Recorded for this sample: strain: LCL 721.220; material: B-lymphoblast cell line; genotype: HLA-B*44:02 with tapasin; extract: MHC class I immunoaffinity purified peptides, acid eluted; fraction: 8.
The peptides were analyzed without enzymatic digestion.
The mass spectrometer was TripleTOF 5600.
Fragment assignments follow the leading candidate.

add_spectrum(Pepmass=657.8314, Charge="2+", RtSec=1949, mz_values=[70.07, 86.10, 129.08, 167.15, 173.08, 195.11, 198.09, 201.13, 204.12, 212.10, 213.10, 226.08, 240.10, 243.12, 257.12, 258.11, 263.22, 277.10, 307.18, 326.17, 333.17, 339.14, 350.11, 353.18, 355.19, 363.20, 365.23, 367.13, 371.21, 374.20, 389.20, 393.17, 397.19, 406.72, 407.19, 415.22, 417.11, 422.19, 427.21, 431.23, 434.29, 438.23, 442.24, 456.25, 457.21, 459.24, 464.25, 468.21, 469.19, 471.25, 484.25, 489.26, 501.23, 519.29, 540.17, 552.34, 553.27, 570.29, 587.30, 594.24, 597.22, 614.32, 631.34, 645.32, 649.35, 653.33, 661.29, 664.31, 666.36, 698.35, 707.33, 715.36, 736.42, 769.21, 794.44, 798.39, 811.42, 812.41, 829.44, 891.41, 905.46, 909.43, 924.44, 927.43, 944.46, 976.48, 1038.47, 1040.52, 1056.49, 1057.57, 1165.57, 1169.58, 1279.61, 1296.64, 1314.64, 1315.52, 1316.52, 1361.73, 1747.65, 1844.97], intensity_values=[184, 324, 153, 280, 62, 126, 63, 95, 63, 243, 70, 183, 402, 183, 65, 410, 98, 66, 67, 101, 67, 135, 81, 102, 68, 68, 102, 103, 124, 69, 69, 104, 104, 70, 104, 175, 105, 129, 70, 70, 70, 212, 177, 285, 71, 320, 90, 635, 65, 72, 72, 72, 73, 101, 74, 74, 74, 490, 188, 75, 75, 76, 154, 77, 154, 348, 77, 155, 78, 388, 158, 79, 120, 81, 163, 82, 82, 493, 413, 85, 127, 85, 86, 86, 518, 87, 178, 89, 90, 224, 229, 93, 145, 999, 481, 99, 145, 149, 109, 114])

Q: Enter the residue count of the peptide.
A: Peptide length = 11 residues.

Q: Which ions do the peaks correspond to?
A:
y3 +NQL 374.20
y5 +KE 631.34
y7 +PT 829.44
y7²⁺ 415.22
y8 +D 944.46
y9 +I 1057.57
b2 +QE 258.11
b7 812.41
y5-NH3 614.32
y6-NH3 715.36
y7-H2O 811.42
y8-NH3 927.43
y9-NH3 1040.52
y10-NH3 1169.58
b2-H2O 240.10
b3-H2O 353.18
b4-H2O 468.21
b4-NH3 469.19
b8-NH3 924.44
b9-NH3 1038.47
b10-H2O 1165.57
int(PTKE) 456.25
int(PTKENQ) 698.35
imm. P 70.07
imm. L/I 86.10

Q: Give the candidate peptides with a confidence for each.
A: QEIDPTKENQL (secure, 99%)

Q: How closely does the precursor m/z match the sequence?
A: The m/z calculates to 657.8304, so the error is +1.5 ppm.

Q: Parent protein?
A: Transmembrane 9 superfamily member 4 (TM9SF4, Q92544), residues 238 to 248.

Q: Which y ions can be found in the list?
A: y3, y5, y7, y8 and y9.

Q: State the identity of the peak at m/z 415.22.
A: The ion y7²⁺ gives the peak at m/z 415.22; it corresponds to the last 7 residues (PTKENQL), charge 2+.